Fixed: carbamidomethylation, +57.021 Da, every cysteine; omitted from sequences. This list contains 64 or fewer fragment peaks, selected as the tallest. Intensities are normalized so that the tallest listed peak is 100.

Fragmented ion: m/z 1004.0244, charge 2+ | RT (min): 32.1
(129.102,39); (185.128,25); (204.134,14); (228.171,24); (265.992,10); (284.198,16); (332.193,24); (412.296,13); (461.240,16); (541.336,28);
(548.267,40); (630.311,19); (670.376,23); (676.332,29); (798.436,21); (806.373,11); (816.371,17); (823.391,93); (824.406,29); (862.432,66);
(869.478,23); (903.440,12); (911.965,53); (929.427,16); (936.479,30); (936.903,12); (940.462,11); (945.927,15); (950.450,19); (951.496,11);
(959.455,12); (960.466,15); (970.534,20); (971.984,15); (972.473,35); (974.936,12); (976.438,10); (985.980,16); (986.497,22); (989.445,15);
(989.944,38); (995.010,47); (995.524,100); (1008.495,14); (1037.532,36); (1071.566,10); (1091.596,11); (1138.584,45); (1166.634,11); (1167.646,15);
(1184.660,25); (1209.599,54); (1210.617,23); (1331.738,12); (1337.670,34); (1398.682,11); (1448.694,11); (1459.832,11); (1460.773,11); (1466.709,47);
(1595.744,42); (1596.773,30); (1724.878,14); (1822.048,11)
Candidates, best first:
* ALVKEEQATTIFQSEQGK | near certain, 99%
Formula: C87H143N23O31
Theoretical neutral mass: 2006.0320 Da
Precursor error: +1.1 ppm
Bonds covered: 15 of 17
Measured neutral mass: 2006.034 Da
What each peak is: y1-H2O 129.102 | b2 185.128 | y2 204.134 | internal VK 228.171 | b3 284.198 | y3 332.193 | b4 412.296 | y4 461.240 | b5 541.336 | y5 548.267 | b6 670.376 | y6 676.332 | b7 798.436 | y7-NH3 806.373 | y7 823.391 | y15++ 862.432 | b8 869.478 | y16-NH3++ 903.440 | y16++ 911.965 | y8 936.479 | b9 970.534 | prec-H2O++ 995.010 | prec-NH3++ 995.524 | y9 1037.532 | b10 1071.566 | y10 1138.584 | b11-H2O 1166.634 | b11-NH3 1167.646 | b11 1184.660 | y11 1209.599 | b12 1331.738 | y12 1337.670 | y13-H2O 1448.694 | y13 1466.709 | y14 1595.744

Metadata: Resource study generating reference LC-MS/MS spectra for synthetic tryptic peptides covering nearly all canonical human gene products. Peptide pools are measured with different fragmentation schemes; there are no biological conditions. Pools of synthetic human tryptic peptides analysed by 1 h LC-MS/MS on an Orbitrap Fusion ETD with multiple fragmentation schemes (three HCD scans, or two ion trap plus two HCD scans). Sample conditions: run type: standard. Dissociation method: HCD. The peptides are synthetic standards.